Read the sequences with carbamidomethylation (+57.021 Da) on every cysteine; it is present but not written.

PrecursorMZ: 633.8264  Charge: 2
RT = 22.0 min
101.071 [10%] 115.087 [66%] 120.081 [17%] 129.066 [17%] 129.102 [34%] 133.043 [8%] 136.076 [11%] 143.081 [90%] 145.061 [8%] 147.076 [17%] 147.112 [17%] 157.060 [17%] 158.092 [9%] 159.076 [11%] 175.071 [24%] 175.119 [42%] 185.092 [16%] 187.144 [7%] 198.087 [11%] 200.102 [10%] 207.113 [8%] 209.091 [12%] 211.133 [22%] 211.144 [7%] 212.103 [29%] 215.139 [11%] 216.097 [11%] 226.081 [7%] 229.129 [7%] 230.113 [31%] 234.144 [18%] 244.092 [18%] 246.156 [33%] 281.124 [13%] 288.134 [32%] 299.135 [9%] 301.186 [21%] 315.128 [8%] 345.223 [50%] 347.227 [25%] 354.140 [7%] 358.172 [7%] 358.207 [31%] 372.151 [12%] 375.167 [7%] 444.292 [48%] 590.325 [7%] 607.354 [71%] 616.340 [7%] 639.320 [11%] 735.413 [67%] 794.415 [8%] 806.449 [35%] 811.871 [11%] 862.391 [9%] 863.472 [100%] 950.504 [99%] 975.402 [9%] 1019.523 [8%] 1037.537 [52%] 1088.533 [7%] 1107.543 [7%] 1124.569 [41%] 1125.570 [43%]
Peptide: AASSSGAQYVVAR [99%]
Modifications: none
Theoretical neutral mass: 1265.6364 Da
Precursor mass error: +1.4 ppm
Intensity explained: 72%
Bond coverage: 11 of 12
Source protein: Secreted protein PRY1-like (LOC116289051, A0A6P8H5Z8)
Position in protein: 113-125
Peak assignments:
- y1, 175.119
- y2, 246.156
- y3, 345.223
- y4, 444.292
- y5, 607.354
- y6, 735.413
- y7, 806.449
- y8, 863.472
- y9, 950.504
- y10, 1037.537
- y11, 1124.569
- b2, 143.081
- b3, 230.113
- y1-NH3, 158.092
- y2-NH3, 229.129
- y5-NH3, 590.325
- y10-H2O, 1019.523
- y11-NH3, 1107.543
- b3-H2O, 212.103
- b4-H2O, 299.135
- a2, 115.087
- internal GA, 129.066
- internal SG, 145.061
- internal SS-CO, 147.076
- internal SS-H2O, 157.060
- internal AS, 159.076
- internal SS, 175.071
- internal SGA-H2O, 198.087
- internal AQ, 200.102
- internal SGA, 216.097
- imm(Q), 101.071
- imm(Y), 136.076
- y11 13C, 1125.570

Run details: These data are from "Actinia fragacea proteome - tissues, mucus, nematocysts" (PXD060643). The sample was sourced from Actinia fragacea. The sample: material: nematocysts; extract: SDT buffer protein extract, trypsin digest. The peptides result from digestion with trypsin. Measured on Q Exactive HF.